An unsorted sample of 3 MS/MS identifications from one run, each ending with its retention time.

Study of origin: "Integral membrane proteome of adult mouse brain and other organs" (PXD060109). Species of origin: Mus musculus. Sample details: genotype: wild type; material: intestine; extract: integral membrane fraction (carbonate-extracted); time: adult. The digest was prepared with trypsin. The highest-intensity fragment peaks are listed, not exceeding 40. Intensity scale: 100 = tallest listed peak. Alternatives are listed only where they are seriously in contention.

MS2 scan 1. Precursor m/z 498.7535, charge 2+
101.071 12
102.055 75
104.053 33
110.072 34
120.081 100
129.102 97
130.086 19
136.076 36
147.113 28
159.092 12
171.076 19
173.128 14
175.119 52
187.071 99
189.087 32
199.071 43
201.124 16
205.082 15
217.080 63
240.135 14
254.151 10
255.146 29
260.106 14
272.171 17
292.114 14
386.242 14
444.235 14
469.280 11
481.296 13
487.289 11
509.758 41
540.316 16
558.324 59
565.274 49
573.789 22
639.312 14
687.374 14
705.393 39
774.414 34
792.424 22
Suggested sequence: KSAVTAFSEG
Probability correct: 0.99
Alternatives: -
Assignments:
  102.055 E immonium
  120.081 F immonium
  187.071 y2-H2O+
  205.082 y2+
  292.114 y3+
  386.242 b4+
  469.280 b5-H2O+
  487.289 b5+
  540.316 b6-H2O+
  558.324 b6+
  705.393 b7+
  774.414 b8-H2O+
  792.424 b8+
Elution time: 50.7 minutes

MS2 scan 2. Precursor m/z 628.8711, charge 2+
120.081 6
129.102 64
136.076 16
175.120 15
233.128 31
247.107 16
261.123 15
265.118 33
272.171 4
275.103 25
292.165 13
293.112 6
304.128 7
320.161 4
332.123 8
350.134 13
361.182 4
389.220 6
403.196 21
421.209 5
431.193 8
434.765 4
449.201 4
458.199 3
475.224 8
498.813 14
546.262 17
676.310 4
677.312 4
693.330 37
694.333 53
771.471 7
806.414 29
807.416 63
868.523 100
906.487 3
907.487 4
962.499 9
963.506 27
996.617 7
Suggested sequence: PYKPSTVVIPR
Probability correct: 0.99
Alternatives: -
Assignments:
  136.076 Y immonium
  175.120 y1+
  233.128 a2+
  261.123 b2+
  272.171 y2+
  389.220 b3+
  434.765 y8++
  498.813 y9++
  771.471 y7+
  868.523 y8+
  996.617 y9+
Elution time: 81.4 minutes

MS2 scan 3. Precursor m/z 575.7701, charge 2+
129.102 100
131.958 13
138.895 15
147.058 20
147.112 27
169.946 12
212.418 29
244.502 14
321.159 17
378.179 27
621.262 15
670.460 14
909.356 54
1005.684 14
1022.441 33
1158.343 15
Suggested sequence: KLC(cam)QNEGC(pam)K
Probability correct: 0.90
Alternatives: -
Assignments:
  129.102 y1-H2O+
  147.112 y1+
  321.159 y2+
  378.179 y3+
  621.262 y5+
  909.356 y7+
  1022.441 y8+
Elution time: 15.0 minutes